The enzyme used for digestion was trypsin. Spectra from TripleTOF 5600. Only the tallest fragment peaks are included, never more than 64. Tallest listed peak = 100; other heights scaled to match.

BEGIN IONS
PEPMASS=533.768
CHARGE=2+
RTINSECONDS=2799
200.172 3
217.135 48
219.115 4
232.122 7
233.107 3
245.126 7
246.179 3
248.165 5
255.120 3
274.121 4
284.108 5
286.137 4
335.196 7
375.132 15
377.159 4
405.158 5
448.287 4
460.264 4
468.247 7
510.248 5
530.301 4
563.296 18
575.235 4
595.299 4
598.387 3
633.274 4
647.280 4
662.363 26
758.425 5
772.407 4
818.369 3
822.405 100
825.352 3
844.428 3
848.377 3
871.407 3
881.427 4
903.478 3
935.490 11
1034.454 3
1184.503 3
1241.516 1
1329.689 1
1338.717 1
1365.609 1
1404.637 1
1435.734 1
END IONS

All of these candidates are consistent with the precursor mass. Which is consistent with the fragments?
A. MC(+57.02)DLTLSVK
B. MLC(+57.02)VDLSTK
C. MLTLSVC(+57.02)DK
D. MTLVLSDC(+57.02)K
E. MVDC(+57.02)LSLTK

Answer: B
The matched b and y ions number 3 for A, 8 for B, 3 for C, 2 for D and 3 for E.

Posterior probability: 0.99
Interpreted peaks:
217.135 → a2+
248.165 → y2+
274.121 → int LC(+57.02)
335.196 → y3+
375.132 → int C(+57.02)VD
405.158 → b3+
468.247 → y8++
563.296 → y5+
662.363 → y6+
822.405 → y7+
935.490 → y8+